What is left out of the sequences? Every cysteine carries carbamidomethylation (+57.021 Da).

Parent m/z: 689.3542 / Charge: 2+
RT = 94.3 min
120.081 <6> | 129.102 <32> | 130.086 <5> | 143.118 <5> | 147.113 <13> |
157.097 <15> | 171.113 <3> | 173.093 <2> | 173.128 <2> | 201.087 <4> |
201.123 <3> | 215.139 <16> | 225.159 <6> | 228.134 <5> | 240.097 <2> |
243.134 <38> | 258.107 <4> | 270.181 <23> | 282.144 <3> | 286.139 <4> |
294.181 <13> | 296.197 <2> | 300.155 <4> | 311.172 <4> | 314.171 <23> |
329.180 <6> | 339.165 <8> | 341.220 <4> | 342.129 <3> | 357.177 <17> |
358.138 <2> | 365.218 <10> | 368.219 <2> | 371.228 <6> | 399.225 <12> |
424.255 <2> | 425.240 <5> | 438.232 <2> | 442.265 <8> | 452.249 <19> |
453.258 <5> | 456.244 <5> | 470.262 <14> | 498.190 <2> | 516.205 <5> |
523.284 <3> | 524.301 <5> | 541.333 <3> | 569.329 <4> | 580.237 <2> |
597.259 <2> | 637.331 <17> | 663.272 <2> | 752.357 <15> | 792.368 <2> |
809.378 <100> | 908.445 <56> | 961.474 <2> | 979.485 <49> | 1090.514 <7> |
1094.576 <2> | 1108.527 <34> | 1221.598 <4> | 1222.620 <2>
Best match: GVIEAVGDNASAFK
Estimated probability: 99%
Molecular formula: C60H96N16O21; Calculated mass: 1376.6936 Da; Mass error: +0.2 ppm; Share of listed intensity explained: 86%; Backbone bonds with an ion: 12 of 13; Protein: Quinone oxidoreductase (CRYZ, Q08257); Position in protein: 75-88; Organism: Homo sapiens; Order taken from the database: G1-V2
Fragment matches:
120.081 <6> Imm-F | 129.102 <32> a2 | 130.086 <5> y1-17 | 143.118 <5> int. AV-28 | 147.113 <13> y1 |
157.097 <15> b2 | 171.113 <3> int. AV | 173.093 <2> int. EA-28 | 173.128 <2> ? | 201.087 <4> int. EA |
201.123 <3> ? | 215.139 <16> int. IE-28 | 225.159 <6> ? | 228.134 <5> int. AVG | 240.097 <2> ? |
243.134 <38> int. IE | 258.107 <4> ? | 270.181 <23> b3 | 282.144 <3> int. EAV-18 | 286.139 <4> ? |
294.181 <13> y2 | 296.197 <2> ? | 300.155 <4> int. EAV | 311.172 <4> ? | 314.171 <23> int. IEA |
329.180 <6> ? | 339.165 <8> ? | 341.220 <4> ? | 342.129 <3> ? | 357.177 <17> int. EAVG |
358.138 <2> int. GDNA | 365.218 <10> y3 | 368.219 <2> ? | 371.228 <6> a4 | 399.225 <12> b4 |
424.255 <2> ? | 425.240 <5> ? | 438.232 <2> ? | 442.265 <8> a5 | 452.249 <19> y4 |
453.258 <5> ? | 456.244 <5> ? | 470.262 <14> b5 | 498.190 <2> ? | 516.205 <5> ? |
523.284 <3> y5 | 524.301 <5> ? | 541.333 <3> a6 | 569.329 <4> b6 | 580.237 <2> ? |
597.259 <2> ? | 637.331 <17> y6 | 663.272 <2> ? | 752.357 <15> y7 | 792.368 <2> ? |
809.378 <100> y8 | 908.445 <56> y9 | 961.474 <2> y10-18 | 979.485 <49> y10 | 1090.514 <7> y11-18 |
1094.576 <2> ? | 1108.527 <34> y11 | 1221.598 <4> ? | 1222.620 <2> ?

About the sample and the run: Taxon: Homo sapiens. Recorded for this sample: method: Q Exactive, LC-MS/MS. Peptide fragmentation: HCD.